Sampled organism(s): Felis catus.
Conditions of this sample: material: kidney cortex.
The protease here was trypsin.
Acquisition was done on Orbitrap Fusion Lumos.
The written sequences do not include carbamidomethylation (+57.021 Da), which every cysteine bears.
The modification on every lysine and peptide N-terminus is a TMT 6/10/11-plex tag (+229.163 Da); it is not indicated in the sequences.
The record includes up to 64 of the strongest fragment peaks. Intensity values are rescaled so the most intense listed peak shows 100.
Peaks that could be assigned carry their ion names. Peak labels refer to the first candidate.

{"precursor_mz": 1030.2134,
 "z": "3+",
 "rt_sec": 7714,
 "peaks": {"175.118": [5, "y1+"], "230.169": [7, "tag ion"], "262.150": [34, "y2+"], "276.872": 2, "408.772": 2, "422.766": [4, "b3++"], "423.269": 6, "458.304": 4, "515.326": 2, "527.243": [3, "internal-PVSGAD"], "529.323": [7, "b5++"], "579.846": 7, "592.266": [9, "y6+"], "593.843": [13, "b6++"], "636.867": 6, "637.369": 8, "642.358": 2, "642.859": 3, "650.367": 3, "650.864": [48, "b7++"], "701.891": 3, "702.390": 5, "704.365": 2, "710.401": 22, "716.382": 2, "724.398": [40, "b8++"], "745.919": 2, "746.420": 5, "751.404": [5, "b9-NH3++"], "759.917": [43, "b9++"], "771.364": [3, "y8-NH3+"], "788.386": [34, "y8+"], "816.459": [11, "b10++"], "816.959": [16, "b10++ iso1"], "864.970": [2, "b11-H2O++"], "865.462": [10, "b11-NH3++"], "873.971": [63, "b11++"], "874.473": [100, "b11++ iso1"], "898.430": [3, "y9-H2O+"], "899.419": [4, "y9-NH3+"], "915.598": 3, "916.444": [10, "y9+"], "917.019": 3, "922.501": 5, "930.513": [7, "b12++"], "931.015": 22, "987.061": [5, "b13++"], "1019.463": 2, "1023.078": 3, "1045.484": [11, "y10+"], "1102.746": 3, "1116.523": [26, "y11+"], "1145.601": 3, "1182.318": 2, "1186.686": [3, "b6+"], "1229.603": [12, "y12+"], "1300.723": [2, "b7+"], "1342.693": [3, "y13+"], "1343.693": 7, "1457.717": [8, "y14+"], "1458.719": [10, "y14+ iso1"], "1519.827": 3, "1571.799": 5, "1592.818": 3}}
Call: QKEVNENFAIDLIAEQPVSGADSR
Estimated confidence: 99%
Chemical formula: C128[13C]8H220N34[15N]2O45; Calculated monoisotopic mass: 3087.6242 Da; Precursor mass error: -1.9 ppm; Cleavages seen: 16 of 23; Protein's organism: Felis catus; Neutral mass: 3087.618 Da; Stretches of unproven order: Q1-E3, V4-N5, P17-V18, S19-D22